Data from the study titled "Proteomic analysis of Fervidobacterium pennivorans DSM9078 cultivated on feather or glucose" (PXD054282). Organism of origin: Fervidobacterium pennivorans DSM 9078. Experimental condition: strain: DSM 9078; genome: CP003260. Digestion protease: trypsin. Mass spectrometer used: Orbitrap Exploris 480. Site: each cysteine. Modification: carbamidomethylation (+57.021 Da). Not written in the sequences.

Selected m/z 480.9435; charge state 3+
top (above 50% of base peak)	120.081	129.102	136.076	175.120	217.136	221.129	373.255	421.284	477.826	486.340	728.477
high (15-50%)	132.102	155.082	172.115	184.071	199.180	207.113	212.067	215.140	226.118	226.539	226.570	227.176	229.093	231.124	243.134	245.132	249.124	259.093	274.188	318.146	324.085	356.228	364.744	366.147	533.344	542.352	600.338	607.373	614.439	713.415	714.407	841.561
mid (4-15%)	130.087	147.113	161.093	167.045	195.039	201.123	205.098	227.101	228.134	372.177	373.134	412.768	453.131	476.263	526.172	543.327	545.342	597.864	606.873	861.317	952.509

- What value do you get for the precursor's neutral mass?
  Take the m/z, subtract 1.00728, multiply what remains by 3, and you get 1439.809 Da.

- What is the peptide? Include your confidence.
    NNEEIINKLVVR	high

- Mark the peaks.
  175.120: y1, 274.188: y2, 373.255: y3, 486.340: y4, 614.439: y5, 728.477: y6, 364.744: y6^2, 841.561: y7, 421.284: y7^2, 477.826: y8^2, 542.352: y9^2, 606.873: y10^2, 229.093: b2, 356.228: y3-NH3, 412.768: y7-NH3^2, 533.344: y9-H2O^2, 597.864: y10-H2O^2, 212.067: b2-NH3, 372.177: int(EEI), 373.134: int(NEE), 607.373: y10^2 iso1